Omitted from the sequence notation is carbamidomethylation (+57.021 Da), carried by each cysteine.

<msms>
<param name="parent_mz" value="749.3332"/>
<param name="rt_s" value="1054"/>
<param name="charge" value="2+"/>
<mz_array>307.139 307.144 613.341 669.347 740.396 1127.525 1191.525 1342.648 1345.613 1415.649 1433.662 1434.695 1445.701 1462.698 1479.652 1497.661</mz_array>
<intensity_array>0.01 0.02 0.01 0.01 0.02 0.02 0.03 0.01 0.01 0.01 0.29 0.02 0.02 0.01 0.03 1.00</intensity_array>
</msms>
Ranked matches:
#1 LRNQTGAGMM[+15.9949]DCK (prob. 0.35)
#2 LRNQTGAGM[+15.9949]MDCK (prob. 0.20)
The site of the modification is ambiguous.
Neutral mass: 1496.652 Da
Assigned peaks, assuming the first: y2 (307.144) | b5 (613.341) | b11 (1191.525) | b11-CH4SO (1127.525) | p (1497.661)

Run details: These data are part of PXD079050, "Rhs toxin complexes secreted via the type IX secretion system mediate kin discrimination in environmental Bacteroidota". Sample source (organism): Chryseobacterium nematophagum. Proteolysis was carried out with trypsin. Measured on timsTOF HT.